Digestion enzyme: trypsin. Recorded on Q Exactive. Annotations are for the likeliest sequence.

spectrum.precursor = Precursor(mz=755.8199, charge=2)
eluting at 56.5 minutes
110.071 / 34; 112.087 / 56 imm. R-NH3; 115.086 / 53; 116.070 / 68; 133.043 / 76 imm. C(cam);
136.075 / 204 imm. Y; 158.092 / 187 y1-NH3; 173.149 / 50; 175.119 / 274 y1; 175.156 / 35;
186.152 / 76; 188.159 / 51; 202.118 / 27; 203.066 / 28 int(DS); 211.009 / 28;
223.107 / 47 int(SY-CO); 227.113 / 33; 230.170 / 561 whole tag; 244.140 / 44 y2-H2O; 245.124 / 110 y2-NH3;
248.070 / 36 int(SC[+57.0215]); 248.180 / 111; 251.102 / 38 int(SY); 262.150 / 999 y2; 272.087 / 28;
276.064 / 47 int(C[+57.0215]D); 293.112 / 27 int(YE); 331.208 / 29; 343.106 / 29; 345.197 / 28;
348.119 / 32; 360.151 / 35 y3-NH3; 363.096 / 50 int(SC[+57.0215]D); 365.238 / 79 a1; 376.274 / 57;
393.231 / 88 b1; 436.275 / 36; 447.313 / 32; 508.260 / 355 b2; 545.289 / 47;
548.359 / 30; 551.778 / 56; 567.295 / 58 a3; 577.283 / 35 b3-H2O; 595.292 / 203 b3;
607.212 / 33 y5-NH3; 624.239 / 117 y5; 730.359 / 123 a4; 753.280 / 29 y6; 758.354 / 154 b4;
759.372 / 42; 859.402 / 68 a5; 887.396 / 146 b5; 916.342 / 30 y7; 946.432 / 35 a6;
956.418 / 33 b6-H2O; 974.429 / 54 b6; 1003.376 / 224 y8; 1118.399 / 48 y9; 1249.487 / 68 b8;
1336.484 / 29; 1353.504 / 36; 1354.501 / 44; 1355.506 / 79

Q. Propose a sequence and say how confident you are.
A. [+229.1629]-YDSYESC[+57.0215]DSR
Reliability: 0.99
Other candidates: nothing close

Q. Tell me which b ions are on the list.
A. b1, b2, b3, b4, b5, b6 and b8.

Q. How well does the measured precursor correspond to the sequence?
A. Error in ppm: +0.5 (calculated m/z 755.8195).